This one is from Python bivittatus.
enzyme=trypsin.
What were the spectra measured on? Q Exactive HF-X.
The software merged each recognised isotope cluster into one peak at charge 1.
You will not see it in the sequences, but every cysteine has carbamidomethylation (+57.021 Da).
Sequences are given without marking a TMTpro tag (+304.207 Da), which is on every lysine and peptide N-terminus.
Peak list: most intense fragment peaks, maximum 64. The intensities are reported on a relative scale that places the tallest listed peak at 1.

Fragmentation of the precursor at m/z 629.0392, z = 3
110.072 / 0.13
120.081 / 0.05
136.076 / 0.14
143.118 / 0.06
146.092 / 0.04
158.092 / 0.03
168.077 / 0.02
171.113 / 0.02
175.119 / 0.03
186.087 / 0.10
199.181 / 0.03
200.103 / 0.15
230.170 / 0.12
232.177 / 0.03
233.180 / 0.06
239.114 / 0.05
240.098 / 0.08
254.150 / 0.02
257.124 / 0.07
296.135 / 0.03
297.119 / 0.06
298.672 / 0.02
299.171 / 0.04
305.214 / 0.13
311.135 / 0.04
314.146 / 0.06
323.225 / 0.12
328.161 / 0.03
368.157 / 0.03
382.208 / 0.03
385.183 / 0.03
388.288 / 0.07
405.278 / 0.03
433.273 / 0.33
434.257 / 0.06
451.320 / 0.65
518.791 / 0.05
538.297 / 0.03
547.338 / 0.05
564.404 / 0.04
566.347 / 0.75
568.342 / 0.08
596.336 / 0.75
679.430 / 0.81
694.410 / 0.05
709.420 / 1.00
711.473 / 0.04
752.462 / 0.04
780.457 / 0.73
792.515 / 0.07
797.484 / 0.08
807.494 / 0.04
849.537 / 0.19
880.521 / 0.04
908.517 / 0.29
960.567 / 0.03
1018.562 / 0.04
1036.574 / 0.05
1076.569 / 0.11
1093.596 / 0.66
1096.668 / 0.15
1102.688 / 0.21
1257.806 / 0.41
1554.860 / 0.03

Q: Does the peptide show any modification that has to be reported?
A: Nope.

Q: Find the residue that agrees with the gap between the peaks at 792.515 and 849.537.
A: A difference of 57.022 is observed; it matches glycine (G), residue mass 57.021.

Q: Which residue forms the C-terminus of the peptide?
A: K = lysine.

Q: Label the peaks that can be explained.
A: {"y1": 451.320, "y2": 566.347, "y3": 679.430, "y4": 792.515, "y5": 849.537, "b1": 433.273, "b2": 596.336, "b3": 709.420, "b4": 780.457, "b5": 908.517, "b6": 1036.574, "b7": 1093.596, "y6-NH3": 960.567, "b6-H2O": 1018.562, "b7-NH3": 1076.569, "a1": 405.278, "a2": 568.342, "a4": 752.462, "a5": 880.521, "GI-CO internal": 143.118, "QG-CO internal": 158.092, "GI internal": 171.113, "QG internal": 186.087, "AQ internal": 200.103, "QQ internal": 257.124, "QGI internal": 299.171, "QQG internal": 314.146, "AQQ internal": 328.161, "AQQG internal": 385.183, "Imm-Y": 136.076, "whole tag": 305.214}

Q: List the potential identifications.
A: QYLAQQGIIDK
Est. probability: 99%

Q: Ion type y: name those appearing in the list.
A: y1, y2, y3, y4 and y5.

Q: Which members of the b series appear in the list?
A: b1, b2, b3, b4, b5, b6 and b7.